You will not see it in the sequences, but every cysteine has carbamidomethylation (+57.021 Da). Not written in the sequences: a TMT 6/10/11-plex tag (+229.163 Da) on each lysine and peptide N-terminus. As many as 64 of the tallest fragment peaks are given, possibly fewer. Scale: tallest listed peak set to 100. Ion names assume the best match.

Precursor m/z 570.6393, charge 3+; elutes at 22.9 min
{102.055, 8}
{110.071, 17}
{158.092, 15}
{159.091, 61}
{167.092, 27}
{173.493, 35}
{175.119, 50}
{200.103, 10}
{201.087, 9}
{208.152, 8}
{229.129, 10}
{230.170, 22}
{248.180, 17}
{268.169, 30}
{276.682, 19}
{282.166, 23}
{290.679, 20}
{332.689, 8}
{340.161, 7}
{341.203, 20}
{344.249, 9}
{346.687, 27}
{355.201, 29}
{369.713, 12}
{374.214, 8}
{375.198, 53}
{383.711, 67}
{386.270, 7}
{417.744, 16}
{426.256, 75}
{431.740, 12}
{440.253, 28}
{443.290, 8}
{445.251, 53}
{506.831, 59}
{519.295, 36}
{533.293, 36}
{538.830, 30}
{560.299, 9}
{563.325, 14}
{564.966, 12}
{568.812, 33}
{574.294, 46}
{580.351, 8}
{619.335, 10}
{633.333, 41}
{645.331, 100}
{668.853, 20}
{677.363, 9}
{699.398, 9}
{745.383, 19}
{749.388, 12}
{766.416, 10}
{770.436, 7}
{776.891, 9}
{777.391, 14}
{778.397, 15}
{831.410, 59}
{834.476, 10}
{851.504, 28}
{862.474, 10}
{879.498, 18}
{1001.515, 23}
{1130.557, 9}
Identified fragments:
ion	m/z
y1	175.119
y3	374.214
y4	445.251
y5	574.294
y6	645.331
y7	831.410
y9	1001.515
y10	1130.557
b1	386.270
b2	443.290
b3	580.351
b3++	290.679
b4++	355.201
b5	766.416
b5++	383.711
b6	879.498
b6++	440.253
b7++	533.293
b8++	568.812
b9++	633.333
b10++	668.853
y1-NH3	158.092
y2-NH3	229.129
b3-NH3	563.325
b3-NH3++	282.166
b4-NH3++	346.687
b5-NH3	749.388
b5-NH3++	375.198
b6-NH3	862.474
b6-NH3++	431.740
b8-NH3++	560.299
a6	851.504
parent-NH3+++	564.966
int AQ	200.103
int AE	201.087
immonium E	102.055
immonium H	110.071
immonium W	159.091
whole tag	230.170
Best match: RGHEGLWAEAQAR
P(correct): 0.99
PTMs: only the fixed ones
Precursor mass error: +0.0 ppm
Matched intensity: 67%
Backbone bonds with an ion: 11 of 12
Stretches of unproven order: Q11-A12

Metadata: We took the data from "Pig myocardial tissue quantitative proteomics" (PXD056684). The origin of the sample is Sus scrofa domesticus. The sample: strain: Large White; material: myocardial tissue. The proteins were cleaved with trypsin. Instrument: Orbitrap Fusion, HCD.